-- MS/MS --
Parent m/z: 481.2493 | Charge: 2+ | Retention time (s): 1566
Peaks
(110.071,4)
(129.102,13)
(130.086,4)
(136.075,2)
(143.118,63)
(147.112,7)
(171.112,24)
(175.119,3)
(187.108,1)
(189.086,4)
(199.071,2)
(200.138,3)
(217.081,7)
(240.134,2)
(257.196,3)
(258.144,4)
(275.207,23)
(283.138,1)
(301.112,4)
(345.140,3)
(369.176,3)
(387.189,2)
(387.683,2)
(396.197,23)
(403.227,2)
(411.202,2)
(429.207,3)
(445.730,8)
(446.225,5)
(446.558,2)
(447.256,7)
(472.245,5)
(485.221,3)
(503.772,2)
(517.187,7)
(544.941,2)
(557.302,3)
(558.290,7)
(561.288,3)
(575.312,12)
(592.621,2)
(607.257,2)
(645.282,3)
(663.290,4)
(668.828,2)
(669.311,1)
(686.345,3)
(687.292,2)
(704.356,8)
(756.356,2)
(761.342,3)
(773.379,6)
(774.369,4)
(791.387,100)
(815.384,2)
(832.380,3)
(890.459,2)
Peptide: AVSEQGDKK (0.99)
Modified residues: none
Formula: C39H68N12O16
Precursor error: -3.7 ppm
Explained intensity: 84%
Bonds covered: 7 of 8
From protein: Sodium/potassium-transporting ATPase subunit alpha-1 (ATP1A1, P05023)
Position in protein: 14-22
Taxon: Homo sapiens
Neutral mass: 960.484 Da
Order taken from the database: G6-D7
Annotated peaks:
- 129.102: y1-H2O
- 130.086: y1-NH3
- 143.118: a2
- 147.112: y1
- 171.112: b2
- 187.108: internal VS
- 189.086: internal SE-CO
- 199.071: internal SE-H2O
- 217.081: internal SE
- 240.134: b3-H2O
- 257.196: y2-H2O
- 258.144: b3
- 275.207: y2
- 301.112: internal QGD
- 345.140: internal SEQ
- 369.176: b4-H2O
- 387.189: b4
- 387.683: y7-NH3^2
- 396.197: y7^2
- 429.207: internal QGDK
- 445.730: y8^2
- 447.256: y4
- 472.245: prec-H2O^2
- 557.302: y5-H2O
- 558.290: y5-NH3
- 575.312: y5
- 686.345: y6-H2O
- 687.292: b7
- 704.356: y6
- 773.379: y7-H2O
- 791.387: y7
- 815.384: b8
- 890.459: y8

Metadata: Organism(s): Homo sapiens. Fragmentation was done with HCD.